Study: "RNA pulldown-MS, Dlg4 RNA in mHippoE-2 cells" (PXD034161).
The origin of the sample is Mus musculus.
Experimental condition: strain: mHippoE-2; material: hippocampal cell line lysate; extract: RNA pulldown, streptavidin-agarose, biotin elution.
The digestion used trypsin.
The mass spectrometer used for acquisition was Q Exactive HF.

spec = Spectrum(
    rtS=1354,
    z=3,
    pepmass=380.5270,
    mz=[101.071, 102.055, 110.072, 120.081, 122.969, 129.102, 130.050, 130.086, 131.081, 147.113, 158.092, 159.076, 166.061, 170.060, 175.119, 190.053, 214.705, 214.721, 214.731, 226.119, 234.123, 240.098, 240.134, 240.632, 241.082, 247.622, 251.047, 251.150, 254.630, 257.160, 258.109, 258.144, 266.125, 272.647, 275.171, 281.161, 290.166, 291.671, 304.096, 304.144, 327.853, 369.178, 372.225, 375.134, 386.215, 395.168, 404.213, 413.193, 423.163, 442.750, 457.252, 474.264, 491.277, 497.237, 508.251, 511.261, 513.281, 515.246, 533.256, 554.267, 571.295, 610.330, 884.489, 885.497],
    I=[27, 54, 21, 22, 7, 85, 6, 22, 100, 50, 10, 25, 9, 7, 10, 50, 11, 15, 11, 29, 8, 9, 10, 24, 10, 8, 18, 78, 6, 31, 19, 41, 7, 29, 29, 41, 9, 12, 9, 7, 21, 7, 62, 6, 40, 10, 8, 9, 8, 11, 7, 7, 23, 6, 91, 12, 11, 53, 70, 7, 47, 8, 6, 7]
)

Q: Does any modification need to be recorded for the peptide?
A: None.

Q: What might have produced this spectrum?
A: IHQEVEEQK (very high, 99%)

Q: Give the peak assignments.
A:
101.071,immonium Q
102.055,immonium E
110.072,immonium H
129.102,y1-H2O
130.086,y1-NH3
147.113,y1
251.150,b2
254.630,b4^2
257.160,y2-H2O
258.144,y2-NH3
275.171,y2
395.168,internal HQE
404.213,y3
497.237,b8^2
508.251,b4
515.246,y4-H2O
533.256,y4

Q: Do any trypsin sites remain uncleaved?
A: Missed cleavages: none.

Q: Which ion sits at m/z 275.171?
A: At m/z 275.171 the ion is y2, which denotes the last 2 residues (QK), charge 1+.